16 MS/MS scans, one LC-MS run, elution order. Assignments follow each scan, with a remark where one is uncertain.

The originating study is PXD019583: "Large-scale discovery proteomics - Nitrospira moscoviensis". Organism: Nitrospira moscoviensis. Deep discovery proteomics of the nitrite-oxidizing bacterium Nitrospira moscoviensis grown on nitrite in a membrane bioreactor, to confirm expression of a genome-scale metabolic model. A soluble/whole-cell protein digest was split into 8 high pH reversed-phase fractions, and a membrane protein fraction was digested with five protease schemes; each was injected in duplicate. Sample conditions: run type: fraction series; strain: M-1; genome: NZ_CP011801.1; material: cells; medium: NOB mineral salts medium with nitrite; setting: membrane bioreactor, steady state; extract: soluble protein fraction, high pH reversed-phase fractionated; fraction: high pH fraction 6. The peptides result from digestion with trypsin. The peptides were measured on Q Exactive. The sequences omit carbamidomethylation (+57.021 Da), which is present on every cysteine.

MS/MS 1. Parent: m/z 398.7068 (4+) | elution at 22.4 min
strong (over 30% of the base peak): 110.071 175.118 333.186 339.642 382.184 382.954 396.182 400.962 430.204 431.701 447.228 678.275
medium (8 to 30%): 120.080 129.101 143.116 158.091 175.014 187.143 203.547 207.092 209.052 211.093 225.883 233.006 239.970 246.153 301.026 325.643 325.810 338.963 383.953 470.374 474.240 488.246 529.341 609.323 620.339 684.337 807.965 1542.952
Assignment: M(+15.99)QHAGHIALAVNSAR - almost certain, 99%
Protein match: histidine kinase (NITMOv2_1112, A0A0K2G9B4); Order not fixed by the main ion series: M1-H6, A10-V11
Identified fragments: 431.701 b8++; 447.228 y4; 678.275 b6; 110.071 immonium H; 175.118 y1; 396.182 b7++; 333.186 y3; 339.642 b6++; 430.204 y4-NH3; 488.246 b9++; 158.091 y1-NH3; 246.153 y2

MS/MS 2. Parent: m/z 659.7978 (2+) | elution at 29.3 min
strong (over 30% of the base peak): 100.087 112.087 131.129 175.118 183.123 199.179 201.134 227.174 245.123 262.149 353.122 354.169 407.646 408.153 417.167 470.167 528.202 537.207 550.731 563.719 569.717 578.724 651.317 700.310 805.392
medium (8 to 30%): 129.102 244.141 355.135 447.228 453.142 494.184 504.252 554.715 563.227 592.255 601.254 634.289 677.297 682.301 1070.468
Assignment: unassigned

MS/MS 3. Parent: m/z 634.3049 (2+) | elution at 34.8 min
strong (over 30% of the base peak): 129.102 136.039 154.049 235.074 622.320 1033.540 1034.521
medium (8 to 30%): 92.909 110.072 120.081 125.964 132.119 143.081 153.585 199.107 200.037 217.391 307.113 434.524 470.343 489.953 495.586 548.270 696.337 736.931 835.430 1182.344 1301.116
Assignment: SM(+15.99)PTNVVFGGSR - highly likely, 90%
Protein match: Putative P-loop guanosine triphosphatase, CobW-like (NITMOv2_3444, A0A0K2GFW2); Order not fixed by the main ion series: S1-M2, P3-T4, N5-V6, V7-R12
Identified fragments: 1033.540 y10; 622.320 y6; 235.074 b2; 835.430 y8; 120.081 immonium F

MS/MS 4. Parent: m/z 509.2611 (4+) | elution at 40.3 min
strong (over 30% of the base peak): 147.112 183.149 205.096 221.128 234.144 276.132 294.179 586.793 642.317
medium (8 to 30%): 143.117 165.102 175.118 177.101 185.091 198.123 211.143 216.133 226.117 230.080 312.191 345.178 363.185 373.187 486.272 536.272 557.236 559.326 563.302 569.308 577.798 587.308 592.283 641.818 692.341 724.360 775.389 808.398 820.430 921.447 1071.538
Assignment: FGAPLTFQTGGHKETVESK - almost certain, 99%
Protein match: Putative Acyltransferase (NITMOv2_0358, A0A0K2G7E9); Order not fixed by the main ion series: F1-G2, F7-Q8, G10-H12, T15-V16
Identified fragments: 234.144 y2; 183.149 internal PL-CO; 205.096 b2; 294.179 internal PLT-H2O; 642.317 y12-NH3++; 276.132 b3; 147.112 y1; 586.793 y11++; 211.143 internal PL; 587.308 b6; 345.178 y3-H2O; 569.308 b6-H2O; 312.191 internal PLT; 216.133 y2-H2O; 692.341 y6; 724.360 y13++; 820.430 y7; 486.272 b5; 563.302 y5; 373.187 b4; 641.818 y12-H2O++; 177.101 a2; 536.272 y10++; 1071.538 y10; 226.117 internal GAP; 577.798 y11-H2O++; 363.185 y3

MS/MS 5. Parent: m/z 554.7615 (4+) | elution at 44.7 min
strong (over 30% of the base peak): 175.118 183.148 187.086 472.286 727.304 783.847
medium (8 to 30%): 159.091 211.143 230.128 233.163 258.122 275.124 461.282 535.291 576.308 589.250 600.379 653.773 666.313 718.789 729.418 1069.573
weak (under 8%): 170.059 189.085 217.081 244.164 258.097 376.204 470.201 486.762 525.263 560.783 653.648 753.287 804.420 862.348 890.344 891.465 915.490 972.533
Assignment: AWYDEHAHHPGWEKPSLR - highly likely, 90%
Protein match: Nitrogen regulatory protein P-II (NITMOv2_3722, A0A0K2GGY9); Order not fixed by the main ion series: A1-W2, Y3-H9, G11-W12, P15-L17
Identified fragments: 472.286 y4; 175.118 y1; 535.291 y9++; 230.128 a2; 1069.573 y9; 159.091 immonium W; 600.379 y5; 258.122 b2; 729.418 y6; 653.648 y16+++; 486.762 y8++; 470.201 internal PGWE

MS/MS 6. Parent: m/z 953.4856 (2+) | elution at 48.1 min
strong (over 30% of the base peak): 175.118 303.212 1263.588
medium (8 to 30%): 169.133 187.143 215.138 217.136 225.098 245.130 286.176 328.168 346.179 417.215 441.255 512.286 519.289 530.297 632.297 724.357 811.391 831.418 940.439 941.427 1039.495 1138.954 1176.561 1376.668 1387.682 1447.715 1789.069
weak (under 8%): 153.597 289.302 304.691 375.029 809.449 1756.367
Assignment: IMTIAISHVEYETDKR - almost certain, 99%
Protein match: Elongation factor Tu (tufB, A0A0K2G9S8); Order not fixed by the main ion series: I1-M2, Y11-E12, T13-D14
Identified fragments: 303.212 y2; 1263.588 y10; 175.118 y1; 328.168 b3-H2O; 346.179 b3; 245.130 b2; 1447.715 y12; 1039.495 y8; 940.439 y7; 1176.561 y9; 1376.668 y11; 217.136 a2; 417.215 internal MTIA; 286.176 internal TIA; 811.391 y6; 632.297 y10++; 187.143 internal TI-CO; 530.297 b5; 512.286 b5-H2O; 225.098 internal SH; 724.357 y12++; 441.255 b4-H2O; 831.418 y14++; 519.289 y4; 215.138 internal TI; 1387.682 b12

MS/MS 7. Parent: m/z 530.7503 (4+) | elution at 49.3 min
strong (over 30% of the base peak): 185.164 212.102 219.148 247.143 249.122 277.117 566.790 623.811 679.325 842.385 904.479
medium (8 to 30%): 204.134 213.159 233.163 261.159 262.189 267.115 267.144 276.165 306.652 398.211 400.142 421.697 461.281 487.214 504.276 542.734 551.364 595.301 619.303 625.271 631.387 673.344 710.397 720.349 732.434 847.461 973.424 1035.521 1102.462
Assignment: LVDSNTQIFEMYGSHGHGK - highly likely, 90%
Protein match: DUF1579 domain-containing protein (NITMOv2_0449, A0A0K2G7H0); Order not fixed by the main ion series: L1-V2, D3-I8, G13-H15, G16-H17, G18-K19
Identified fragments: 185.164 a2; 679.325 y7; 842.385 y8; 973.424 y9; 213.159 b2; 398.211 y4; 204.134 y2; 625.271 y11++; 542.734 y10-H2O++; 487.214 y9++; 421.697 y8++; 1102.462 y10
Probable co-eluting peptide: FVVGGPMGDTGLTGRK, 3+, precursor 531.28. Ions: 247.143 b2; 461.281 y4; 631.387 y6; 732.434 y7; 847.461 y8; 904.479 y9; 1035.521 y10

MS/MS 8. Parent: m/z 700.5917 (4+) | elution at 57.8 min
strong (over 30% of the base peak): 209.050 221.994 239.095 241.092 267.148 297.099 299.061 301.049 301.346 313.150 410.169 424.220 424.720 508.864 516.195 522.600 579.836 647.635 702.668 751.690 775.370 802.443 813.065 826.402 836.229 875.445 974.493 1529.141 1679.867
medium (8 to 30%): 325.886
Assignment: none found

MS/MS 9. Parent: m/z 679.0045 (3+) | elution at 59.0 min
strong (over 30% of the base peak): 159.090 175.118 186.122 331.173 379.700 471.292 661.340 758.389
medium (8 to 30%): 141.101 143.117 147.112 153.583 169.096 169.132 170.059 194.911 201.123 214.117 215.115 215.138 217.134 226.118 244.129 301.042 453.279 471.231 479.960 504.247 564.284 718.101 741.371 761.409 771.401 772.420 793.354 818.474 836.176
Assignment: WTFDKDEINKPPAGFGGR - highly likely, 90%
Protein match: 3-keto-disaccharide hydrolase domain-containing protein (NITMOv2_3573, A0A0K2GG87); Order not fixed by the main ion series: W1-D6, E7-K10, A13-G17
Identified fragments: 379.700 y8++; 758.389 y8; 661.340 y7; 159.090 immonium W; 331.173 y7++; 175.118 y1; 226.118 internal PAG; 141.101 internal PA-CO; 741.371 y8-NH3; 215.115 y2-NH3; 564.284 y6; 793.354 b6; 169.096 internal PA; 244.129 internal DK; 453.279 internal INKP

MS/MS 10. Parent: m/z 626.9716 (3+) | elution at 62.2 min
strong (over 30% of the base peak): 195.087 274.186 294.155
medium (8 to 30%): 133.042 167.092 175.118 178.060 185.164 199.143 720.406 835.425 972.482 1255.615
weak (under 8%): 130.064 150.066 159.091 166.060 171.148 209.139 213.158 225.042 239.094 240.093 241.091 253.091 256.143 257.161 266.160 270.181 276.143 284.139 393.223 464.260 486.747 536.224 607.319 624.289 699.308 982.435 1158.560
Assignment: GHVVACPWHDLAFDVR - almost certain, 99%
Protein match: Putative 2Fe-2S ferredoxin (NITMOv2_4488, A0A0K2GJR2); Order not fixed by the main ion series: G1-H2, A12-D14
Identified fragments: 274.186 y2; 195.087 b2; 294.155 b3; 167.092 a2; 175.118 y1; 835.425 y7; 972.482 y8; 720.406 y6; 1255.615 y10; 133.042 immonium C(cam); 199.143 internal VV; 486.747 y8++; 253.091 internal HD; 256.143 internal PW-CO; 257.161 y2-NH3; 607.319 y5; 171.148 internal VV-CO; 284.139 internal PW; 159.091 immonium W; 624.289 b6; 276.143 b3-H2O; 536.224 internal PWHD; 464.260 b5; 393.223 b4; 1158.560 y9; 270.181 internal VVA; 266.160 a3

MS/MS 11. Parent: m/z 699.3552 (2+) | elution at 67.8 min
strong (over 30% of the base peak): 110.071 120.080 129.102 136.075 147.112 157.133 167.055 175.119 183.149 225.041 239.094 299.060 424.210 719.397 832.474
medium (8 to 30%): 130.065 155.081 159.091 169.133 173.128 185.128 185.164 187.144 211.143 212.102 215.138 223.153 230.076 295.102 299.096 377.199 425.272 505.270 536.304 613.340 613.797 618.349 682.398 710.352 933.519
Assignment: no confident match

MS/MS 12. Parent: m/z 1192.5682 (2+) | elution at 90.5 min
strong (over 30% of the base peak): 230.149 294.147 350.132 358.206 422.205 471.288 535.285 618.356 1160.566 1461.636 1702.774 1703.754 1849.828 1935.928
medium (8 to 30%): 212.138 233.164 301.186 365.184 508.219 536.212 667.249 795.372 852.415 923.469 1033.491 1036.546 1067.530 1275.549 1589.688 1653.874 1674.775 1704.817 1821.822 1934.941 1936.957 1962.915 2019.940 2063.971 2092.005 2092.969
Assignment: ADYWMPLRPESDGALFLGAM(+15.99)K - almost certain, 99%
Protein match: Putative Nitrite oxidoreductase, alpha subunit (NITMOv2_4538, A0A0K2GJY5); Order not fixed by the main ion series: A1-Y3, P6-R8, P9-D12, G13-A14, M20-K21
Identified fragments: 358.206 y4-CH4SO; 1160.566 prec-CH4SO++; 230.149 y2-CH4SO; 294.147 y2; 471.288 y5-CH4SO; 422.205 y4; 350.132 b3; 1461.636 b12; 1849.828 b16; 1935.928 a17 13C; 618.356 y6-CH4SO; 535.285 y5; 1702.774 b15; 1653.874 y16-CH4SO; 1934.941 a17; 536.212 b4; 1674.775 a15; 365.184 y3; 301.186 y3-CH4SO; 1589.688 b14; 1962.915 b17; 1033.491 b8; 667.249 b5; 508.219 a4; 2019.940 b18

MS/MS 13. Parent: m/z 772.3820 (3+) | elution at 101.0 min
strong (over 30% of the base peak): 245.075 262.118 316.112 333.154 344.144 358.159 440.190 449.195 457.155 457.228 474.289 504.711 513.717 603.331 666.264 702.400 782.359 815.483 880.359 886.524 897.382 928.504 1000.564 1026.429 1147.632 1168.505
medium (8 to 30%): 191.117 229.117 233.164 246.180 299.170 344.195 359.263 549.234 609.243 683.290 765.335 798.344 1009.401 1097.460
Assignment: QTHAGMGVDEAAFNALVEDLVK - almost certain, 99%
Protein match: Group 1 truncated hemoglobin (NITMOv2_1993, A0A0K2GBU2); Order not fixed by the main ion series: Q1-G7, V21-K22
Identified fragments: 702.400 y6; 815.483 y7; 245.075 internal DE; 1000.564 y9; 603.331 y5; 886.524 y8; 457.228 internal LVED; 513.717 b10++; 333.154 internal AFN; 262.118 internal FN; 316.112 internal DEA; 344.144 internal VDE; 474.289 y4; 897.382 b9; 1147.632 y10; 440.190 b9-H2O++; 782.359 b8; 449.195 b9++; 1168.505 b12; 880.359 b9-NH3; 358.159 internal EDL; 666.264 b7-NH3; 1026.429 b10; 504.711 b10-H2O++; 549.234 b11++; 683.290 b7; 359.263 y3; 765.335 b8-NH3; 246.180 y2; 229.117 internal VE; 299.170 internal NAL; 1009.401 b10-NH3; 1097.460 b11; 609.243 b6-NH3

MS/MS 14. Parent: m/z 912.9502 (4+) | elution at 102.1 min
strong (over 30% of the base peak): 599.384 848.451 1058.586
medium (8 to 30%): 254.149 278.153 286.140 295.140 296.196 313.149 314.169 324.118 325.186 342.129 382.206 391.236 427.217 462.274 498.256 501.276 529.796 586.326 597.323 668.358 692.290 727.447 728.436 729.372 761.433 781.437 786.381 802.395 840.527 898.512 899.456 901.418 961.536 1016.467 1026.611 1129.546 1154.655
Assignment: GLDPNTTTVMACMSKPVVSIEETEPLSEAVALMK - highly likely, 90%
Protein match: CBS domain-containing protein (NITMOv2_1283, A0A0K2G9R5); Order not fixed by the main ion series: G1-D3, P4-V9, M10-E24, E28-V30, M33-K34
Identified fragments: 1058.586 y10; 848.451 y8; 529.796 y10++; 462.274 y4; 498.256 internal PLSEA; 286.140 b3; 313.149 internal PNT; 278.153 y2; 597.323 internal PLSEAV; 961.536 y9; 761.433 y7; 427.217 internal EPLS; 391.236 y3; 295.140 internal PNT-H2O; 899.456 b9; 296.196 internal PVV

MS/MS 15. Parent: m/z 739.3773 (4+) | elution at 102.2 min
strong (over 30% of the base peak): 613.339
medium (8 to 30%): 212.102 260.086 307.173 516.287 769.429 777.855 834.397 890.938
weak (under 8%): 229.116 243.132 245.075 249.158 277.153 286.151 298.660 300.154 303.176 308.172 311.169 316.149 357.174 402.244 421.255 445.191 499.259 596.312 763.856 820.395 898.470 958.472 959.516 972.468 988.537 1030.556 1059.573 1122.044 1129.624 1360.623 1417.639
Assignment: SIDEMKDADELIGHILYLEGVPNVQR - almost certain, 99%
Protein match: Bacterioferritin (bfrB, A0A0K2G8K8); Order not fixed by the main ion series: S1-D3, M5-I12, Q25-R26
Identified fragments: 613.339 y5; 307.173 y5++; 777.855 b14++; 834.397 b15++; 516.287 y4; 890.938 b16++; 769.429 y7; 212.102 internal PN; 972.468 b17++; 308.172 internal IGH; 402.244 y3; 596.312 y5-NH3; 445.191 b4; 298.660 y5-NH3++; 245.075 internal DE; 311.169 internal VPN; 1417.639 b13; 1059.573 y19-H2O++; 316.149 b3; 300.154 internal LEG; 898.470 y8; 421.255 internal LIGH; 1360.623 b12; 499.259 y4-NH3; 286.151 y2-NH3; 249.158 internal LY-CO; 303.176 y2; 277.153 internal LY; 243.132 internal EL; 229.116 internal ID; 1122.044 b20++
Probable co-eluting peptide: SGDVEMLQDLVAAATNDALRK, 3+, precursor 739.71. Ions: 260.086 b3; 959.516 y9; 1030.556 y10; 1129.624 y11

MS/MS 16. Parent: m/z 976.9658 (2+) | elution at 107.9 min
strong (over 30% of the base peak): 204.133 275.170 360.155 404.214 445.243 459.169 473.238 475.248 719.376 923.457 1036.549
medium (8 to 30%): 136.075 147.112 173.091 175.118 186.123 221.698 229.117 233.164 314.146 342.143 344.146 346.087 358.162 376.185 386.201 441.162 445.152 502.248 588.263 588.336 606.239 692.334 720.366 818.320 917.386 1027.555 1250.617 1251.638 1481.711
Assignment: (-17.03)-QTFIDDDVLGFMLAEAGK - almost certain, 99%
Protein match: CRISPR-associated protein Cas7/Cst2/DevR (devR, A0A0K2GBH8); Order not fixed by the main ion series: Q1-F3, G10-F11
Identified fragments: 445.243 a4; 473.238 b4; 1036.549 y10; 475.248 y5; 275.170 y3; 923.457 y9; 204.133 y2; 459.169 internal IDDD; 404.214 y4; 360.155 b3; 719.376 y7; 342.143 b3-H2O; 588.263 b5; 376.185 internal FID; 588.336 y6; 818.320 b7; 386.201 y4-H2O; 147.112 y1; 346.087 internal DDD; 344.146 internal IDD; 445.152 internal DDDV; 229.117 internal ID; 917.386 b8; 186.123 y2-H2O